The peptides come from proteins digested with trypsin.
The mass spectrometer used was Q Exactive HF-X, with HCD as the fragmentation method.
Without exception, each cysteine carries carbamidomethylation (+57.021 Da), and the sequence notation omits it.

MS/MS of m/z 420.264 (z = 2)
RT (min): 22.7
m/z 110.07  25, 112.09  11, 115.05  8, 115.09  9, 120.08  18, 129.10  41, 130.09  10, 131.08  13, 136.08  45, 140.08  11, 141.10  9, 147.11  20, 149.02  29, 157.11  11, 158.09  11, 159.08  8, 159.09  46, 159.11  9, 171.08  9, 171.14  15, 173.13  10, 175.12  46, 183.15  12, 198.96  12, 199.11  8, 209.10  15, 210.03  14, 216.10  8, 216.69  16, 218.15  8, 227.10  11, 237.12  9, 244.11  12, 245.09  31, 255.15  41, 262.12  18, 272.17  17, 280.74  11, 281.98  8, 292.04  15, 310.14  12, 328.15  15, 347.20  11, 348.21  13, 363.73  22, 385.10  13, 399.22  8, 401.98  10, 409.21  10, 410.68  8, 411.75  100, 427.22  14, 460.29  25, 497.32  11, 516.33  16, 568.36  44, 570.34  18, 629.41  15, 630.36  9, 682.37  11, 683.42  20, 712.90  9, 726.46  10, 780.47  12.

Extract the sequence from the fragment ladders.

Neutral mass 838.513 Da (precursor m/z 420.264, 2+).

The y series goes from the C-terminus, and its starting value is water plus a proton (19.018):
y1 175.12: +156.10 = R
y2 272.17: +97.05 = P
y(n) 570.34: +298.17 = a gap that this step does not resolve
y(n) 683.42: +113.08 = L/I
The whole peptide (MH+) lies 156.10 above the last y ion, matching R

b series, read from the N-terminus, beginning at a proton (1.007):
b(n) 497.32: +496.31 = a gap that this step does not resolve
b(n) 568.36: +71.04 = A
Whole peptide (MH+, less water) minus the last b ion: 253.15 = a gap, perhaps P + R

b 497.32 plus y 570.34 differs from the neutral mass plus two protons by 227.13 = a gap, perhaps A + R, or L/I + N, or Q + V

Sequence with mass gaps: RL{227.13}APR. Leu and Ile weigh the same, so both are written L.

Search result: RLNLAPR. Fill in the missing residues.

227.13 Da is NL, whose residues add up to 227.127.
Calculated mass 838.514 Da; observed 838.513 Da.

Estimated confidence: almost certain
Marked peaks: 411.75 (prec-NH3++), 175.12 (y1+), 568.36 (b5+), 255.15 (y2-NH3+), 683.42 (y6+), 570.34 (y5+), 272.17 (y2+), 497.32 (b4+), 112.09 (R-NH3 immonium), 157.11 (y1-H2O+), 158.09 (y1-NH3+)